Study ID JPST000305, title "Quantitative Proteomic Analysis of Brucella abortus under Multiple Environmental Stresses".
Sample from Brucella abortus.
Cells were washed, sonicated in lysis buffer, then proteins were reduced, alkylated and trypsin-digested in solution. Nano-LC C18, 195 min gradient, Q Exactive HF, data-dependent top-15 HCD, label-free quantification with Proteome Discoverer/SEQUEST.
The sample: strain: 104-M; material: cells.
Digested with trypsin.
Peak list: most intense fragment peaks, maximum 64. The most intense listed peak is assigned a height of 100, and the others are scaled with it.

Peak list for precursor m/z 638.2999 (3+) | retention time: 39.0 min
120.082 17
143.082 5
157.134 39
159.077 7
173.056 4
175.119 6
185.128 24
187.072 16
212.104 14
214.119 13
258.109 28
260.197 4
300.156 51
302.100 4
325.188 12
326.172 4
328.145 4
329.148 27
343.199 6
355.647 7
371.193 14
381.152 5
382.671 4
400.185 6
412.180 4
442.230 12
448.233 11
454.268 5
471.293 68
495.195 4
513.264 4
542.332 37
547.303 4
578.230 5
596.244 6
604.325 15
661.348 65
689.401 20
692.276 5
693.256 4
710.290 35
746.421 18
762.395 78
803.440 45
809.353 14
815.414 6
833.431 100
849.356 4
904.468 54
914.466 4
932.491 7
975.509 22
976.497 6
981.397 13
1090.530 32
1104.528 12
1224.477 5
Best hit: DAGHNTNVGDEGGFAPNLK [secure]
Mods: none
Formula: C80H121N25O30
Monoisotopic mass: 1911.8711 Da
Mass error: +3.5 ppm
Intensity explained: 37%
Backbone bonds with an ion: 13 of 18
Protein's organism: Brucella abortus
Neutral mass: 1911.878 Da
Assignments: 120.082 (imm F), 159.077 (a2), 187.072 (b2), 260.197 (y2), 302.100 (int. GDE), 325.188 (int. PNL), 355.647 (b7^2+), 381.152 (b4), 454.268 (y4-NH3), 471.293 (y4), 495.195 (b5), 542.332 (y5), 578.230 (b6-H2O), 596.244 (b6), 689.401 (y6), 692.276 (b7-H2O), 693.256 (b7-NH3), 710.290 (b7), 746.421 (y7), 803.440 (y8), 809.353 (b8), 849.356 (b9-NH3), 914.466 (y9-H2O), 932.491 (y9), 981.397 (b10), 1104.528 (y11), 1224.477 (b13)
Likely interfering peptide: ALDAAATGGVAAMR, charge 2, m/z 637.83; its peaks: 175.119 (y1), 185.128 (b2), 300.156 (b3), 371.193 (b4), 442.230 (b5), 448.233 (y4), 513.264 (b6), 547.303 (y5), 604.325 (y6), 661.348 (y7), 762.395 (y8), 833.431 (y9), 904.468 (y10), 975.509 (y11), 1090.530 (y12)